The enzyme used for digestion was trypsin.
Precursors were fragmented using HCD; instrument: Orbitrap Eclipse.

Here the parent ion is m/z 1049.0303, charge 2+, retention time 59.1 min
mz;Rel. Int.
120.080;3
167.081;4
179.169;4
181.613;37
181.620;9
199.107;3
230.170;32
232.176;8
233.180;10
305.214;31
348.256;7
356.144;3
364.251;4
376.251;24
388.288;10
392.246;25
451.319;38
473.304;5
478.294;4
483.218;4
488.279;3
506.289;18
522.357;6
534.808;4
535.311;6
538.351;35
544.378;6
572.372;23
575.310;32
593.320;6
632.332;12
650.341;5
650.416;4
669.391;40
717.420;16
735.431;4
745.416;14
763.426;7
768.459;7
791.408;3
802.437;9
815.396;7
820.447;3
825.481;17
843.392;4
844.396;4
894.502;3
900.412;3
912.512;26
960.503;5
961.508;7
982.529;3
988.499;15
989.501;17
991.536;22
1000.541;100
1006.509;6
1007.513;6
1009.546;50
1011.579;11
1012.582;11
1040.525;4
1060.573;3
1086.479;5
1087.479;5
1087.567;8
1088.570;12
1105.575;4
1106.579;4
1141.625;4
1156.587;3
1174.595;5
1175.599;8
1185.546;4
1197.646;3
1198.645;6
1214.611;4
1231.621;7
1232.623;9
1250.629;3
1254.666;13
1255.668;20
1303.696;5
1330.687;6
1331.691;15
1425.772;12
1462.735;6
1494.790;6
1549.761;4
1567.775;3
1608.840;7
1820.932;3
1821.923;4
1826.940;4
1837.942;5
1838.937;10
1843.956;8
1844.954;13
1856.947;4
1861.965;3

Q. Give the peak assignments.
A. {"305.214": "tag ion", "364.251": "a1", "392.246": "b1", "451.319": "y1", "478.294": "a2", "488.279": "b2-H2O", "506.289": "b2", "538.351": "y2", "575.310": "b3-H3PO4", "632.332": "b4-H3PO4", "669.391": "y3", "745.416": "b5-H3PO4", "768.459": "y4", "802.437": "b6-H3PO4", "815.396": "a5", "825.481": "y5", "843.392": "b5", "844.396": "y14-H2O^2", "894.502": "y6-H2O", "900.412": "b6", "912.512": "y6", "988.499": "b8-H3PO4", "989.501": "b8-H3PO4 isotope", "1011.579": "y7", "1012.582": "y7 isotope", "1040.525": "parent-NH3^2", "1086.479": "b8", "1087.479": "b8 isotope", "1087.567": "b9-H3PO4", "1174.595": "b10-H3PO4", "1185.546": "b9", "1197.646": "y9", "1231.621": "b11-H3PO4", "1232.623": "b11-H3PO4 isotope", "1254.666": "y10", "1255.668": "y10 isotope", "1330.687": "b12-H3PO4"}

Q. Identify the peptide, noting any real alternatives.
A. [TMTpro]-SNS[Phospho]GLGGEVSGVMSK[TMTpro] [99%]